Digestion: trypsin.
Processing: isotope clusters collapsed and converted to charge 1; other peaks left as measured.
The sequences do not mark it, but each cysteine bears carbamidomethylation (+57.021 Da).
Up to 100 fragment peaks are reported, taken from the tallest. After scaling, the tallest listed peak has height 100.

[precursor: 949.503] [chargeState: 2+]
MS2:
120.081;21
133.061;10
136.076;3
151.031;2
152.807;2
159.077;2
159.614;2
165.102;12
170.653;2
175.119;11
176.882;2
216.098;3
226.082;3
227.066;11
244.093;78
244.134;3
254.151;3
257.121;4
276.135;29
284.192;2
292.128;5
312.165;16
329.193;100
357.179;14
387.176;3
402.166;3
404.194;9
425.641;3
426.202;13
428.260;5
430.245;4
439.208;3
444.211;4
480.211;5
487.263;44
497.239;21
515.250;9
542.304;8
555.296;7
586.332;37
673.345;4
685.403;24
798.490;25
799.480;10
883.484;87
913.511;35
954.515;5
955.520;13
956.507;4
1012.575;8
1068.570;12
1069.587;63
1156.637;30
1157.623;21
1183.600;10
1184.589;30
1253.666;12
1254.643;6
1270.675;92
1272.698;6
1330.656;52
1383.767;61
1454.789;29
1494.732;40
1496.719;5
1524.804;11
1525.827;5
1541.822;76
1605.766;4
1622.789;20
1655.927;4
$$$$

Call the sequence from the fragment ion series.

The precursor is at m/z 949.503, its charge is 2+, and its neutral mass is 1896.991 Da.

Starting from water plus a proton (19.018), the y series reads from the C-terminus:
y1 175.119: +156.101 = R
y3 329.193: +154.074 = a gap that may be G + P (this step gives no order)
y4 430.245: +101.052 = T
y5 487.263: +57.018 = G
y6 586.332: +99.069 = V
y7 685.403: +99.071 = V
y8 798.490: +113.087 = L/I
y9 913.511: +115.021 = D
y10 1012.575: +99.064 = V
y11 1069.587: +57.012 = G
y12 1156.637: +87.050 = S
y13 1270.675: +114.038 = N
y14 1383.767: +113.092 = L/I
y15 1454.789: +71.022 = A
y16 1541.822: +87.033 = S
Subtracting the last y ion from MH+: 356.18 = a gap that this step does not resolve

b series read N-terminus first; origin at a proton (1.007):
b2 244.093: +243.086 = a gap that may be D + Q, or E + N, or G + W (this step gives no order)
b3 357.179: +113.086 = L/I
b4 444.211: +87.032 = S
b5 515.250: +71.039 = A

Sequence with mass gaps: [243.086]LSALNSGVDLVVGT[154.074]R. Any L could be I.

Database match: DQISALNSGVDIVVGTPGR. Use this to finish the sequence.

- DQ: calculated 243.086, observed 243.086
- PG: calculated 154.074, observed 154.074
Its calculated mass is 1896.991 Da, and the precursor gives 1896.991.

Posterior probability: 99%
Peak labels: 175.119 (y(1)), 329.193 (y(3)), 430.245 (y(4)), 487.263 (y(5)), 586.332 (y(6)), 685.403 (y(7)), 798.490 (y(8)), 913.511 (y(9)), 1012.575 (y(10)), 1069.587 (y(11)), 1156.637 (y(12)), 1270.675 (y(13)), 1383.767 (y(14)), 1454.789 (y(15)), 1541.822 (y(16)), 244.093 (b(2)), 357.179 (b(3)), 444.211 (b(4)), 515.250 (b(5)), 312.165 (y(3)-NH3), 1253.666 (y(13)-NH3), 1524.804 (y(16)-NH3), 883.484 (y(18)-NH3^2), 226.082 (b(2)-H2O), 227.066 (b(2)-NH3), 426.202 (b(4)-H2O), 497.239 (b(5)-H2O), 216.098 (a(2)), 159.077 (internal-SA)